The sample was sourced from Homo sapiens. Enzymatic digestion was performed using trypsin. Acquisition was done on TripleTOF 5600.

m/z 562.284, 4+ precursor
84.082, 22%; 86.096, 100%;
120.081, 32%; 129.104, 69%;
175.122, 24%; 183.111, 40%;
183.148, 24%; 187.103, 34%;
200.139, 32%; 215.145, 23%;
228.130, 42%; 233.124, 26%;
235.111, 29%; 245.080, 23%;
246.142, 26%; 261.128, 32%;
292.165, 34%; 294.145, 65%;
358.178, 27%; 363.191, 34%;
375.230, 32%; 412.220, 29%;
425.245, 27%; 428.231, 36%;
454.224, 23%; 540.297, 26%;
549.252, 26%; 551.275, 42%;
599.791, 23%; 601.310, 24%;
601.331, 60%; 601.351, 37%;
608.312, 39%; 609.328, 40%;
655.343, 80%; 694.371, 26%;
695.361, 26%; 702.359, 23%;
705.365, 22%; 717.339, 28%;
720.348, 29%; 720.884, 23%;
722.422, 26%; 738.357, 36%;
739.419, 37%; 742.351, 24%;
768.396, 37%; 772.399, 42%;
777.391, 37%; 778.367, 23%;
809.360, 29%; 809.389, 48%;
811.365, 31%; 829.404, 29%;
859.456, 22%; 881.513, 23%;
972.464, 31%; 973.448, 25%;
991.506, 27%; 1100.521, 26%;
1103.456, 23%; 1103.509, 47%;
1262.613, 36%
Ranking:
1) DLKPSNILYVDESGNPESIR (0.90)
Modified residues: none
Calculated mass: 2245.1226 Da
Bond coverage: 8 of 19
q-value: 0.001
Source protein: Ribosomal protein S6 kinase alpha-3 (RPS6KA3, P51812)
Fragment ions: 84.082 (immonium K-NH3); 86.096 (immonium L/I); 175.122 (y1); 292.165 (y5-H2O++); 375.230 (y3); 412.220 (PSNI internal); 601.331 (y5); 655.343 (b6); 694.371 (b12++); 772.399 (y7); 881.513 (b8); 1103.509 (y10)